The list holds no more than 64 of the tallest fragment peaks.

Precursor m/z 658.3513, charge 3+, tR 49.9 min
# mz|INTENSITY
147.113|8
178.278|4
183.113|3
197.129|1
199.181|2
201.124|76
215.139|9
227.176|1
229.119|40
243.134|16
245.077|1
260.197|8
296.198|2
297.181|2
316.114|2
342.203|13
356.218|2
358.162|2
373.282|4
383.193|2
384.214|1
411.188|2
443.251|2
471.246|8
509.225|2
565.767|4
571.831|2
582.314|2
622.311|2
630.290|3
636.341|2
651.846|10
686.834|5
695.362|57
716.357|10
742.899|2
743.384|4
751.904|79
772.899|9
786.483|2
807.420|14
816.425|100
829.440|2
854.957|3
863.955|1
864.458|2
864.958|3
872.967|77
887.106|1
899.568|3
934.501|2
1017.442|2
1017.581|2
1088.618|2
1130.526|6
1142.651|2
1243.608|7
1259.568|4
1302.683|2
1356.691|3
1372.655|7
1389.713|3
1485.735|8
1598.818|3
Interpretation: DLLELSC(cam)NELRQELLK
Posterior probability: 0.99
Also possible: -
Modified residues: carbamidomethylation on C7 | Molecular formula: C84H145N23O29S | Calculated mass: 1972.0299 Da | Error: +1.1 ppm | Share of listed intensity explained: 83% | Bond coverage: 11 of 15 | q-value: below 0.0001 | From protein: Cytospin-B (SPECC1, Q5M775) | Protein positions: 592-607 | Organism: Homo sapiens | Precursor neutral mass: 1972.032 Da
Identified fragments: 147.113 y1 +K | 260.197 y2 +L | 373.282 y3 +L | 786.483 y6 +RQE | 899.568 y7 +L | 1142.651 y9 +NE | 571.831 y9(2+) | 1302.683 y10 +C(cam) | 651.846 y10(2+) | 1389.713 y11 +S | 695.362 y11(2+) | 751.904 y12(2+) +L | 816.425 y13(2+) +E | 872.967 y14(2+) +L | 582.314 y14(3+) | 229.119 b2 +DL | 342.203 b3 +L | 471.246 b4 +E | 742.899 y12-18(2+) | 743.384 y12-17(2+) | 807.420 y13-18(2+) | 863.955 y14-18(2+) | 864.458 y14-17(2+) | 201.124 a2 | 443.251 a4 | 199.181 internal-LL-28 | 215.139 internal-LE-28 | 227.176 internal-LL | 243.134 internal-LE | 356.218 internal-LLE | 864.958 y14-17(2+) isotope

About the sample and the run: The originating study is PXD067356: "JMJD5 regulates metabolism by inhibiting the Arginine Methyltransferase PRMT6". Species in the dataset: Homo sapiens and Mus musculus. Experimental condition: genotype: JMJD5 wild type. Digest: trypsin. These are HCD spectra acquired on Orbitrap Fusion Lumos.